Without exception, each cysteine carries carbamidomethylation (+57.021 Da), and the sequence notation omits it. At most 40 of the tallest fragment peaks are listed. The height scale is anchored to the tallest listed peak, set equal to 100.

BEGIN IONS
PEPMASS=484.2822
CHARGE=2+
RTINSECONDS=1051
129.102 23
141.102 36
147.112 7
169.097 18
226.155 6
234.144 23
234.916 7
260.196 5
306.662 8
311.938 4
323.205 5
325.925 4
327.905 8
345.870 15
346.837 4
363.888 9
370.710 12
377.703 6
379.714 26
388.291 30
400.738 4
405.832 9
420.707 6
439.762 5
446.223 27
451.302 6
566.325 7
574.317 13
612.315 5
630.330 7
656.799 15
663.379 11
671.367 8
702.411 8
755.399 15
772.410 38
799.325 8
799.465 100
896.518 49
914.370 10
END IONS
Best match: APPKKPDSK, 0.99
Modifications: none; Elemental formula: C43H74N12O13; Theoretical neutral mass: 966.5498 Da; Intensity explained: 57%; Cleavages seen: 7 of 8; Source protein: Titin (Ttn, A2ASS6); Residues: 17942-17950; Organism: Mus musculus; Observed mass: 966.550 Da
Peak assignments: y1-H2O at 129.102, a2 at 141.102, y1 at 147.112, b2 at 169.097, PK internal at 226.155, y2 at 234.144, PPK internal at 323.205, y8-H2O++ at 439.762, y4 at 446.223, PPKK internal at 451.302, PKKPD internal at 566.325, y5 at 574.317, PPKKPD internal at 663.379, y6 at 702.411, y7 at 799.465, y8 at 896.518

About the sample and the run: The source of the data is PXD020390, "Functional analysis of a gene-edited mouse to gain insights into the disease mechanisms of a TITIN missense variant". In terms of species, the sample is from Mus musculus. The sample: material: heart. The protein sample was treated with trypsin for digestion. The mass spectrometer was Q Exactive.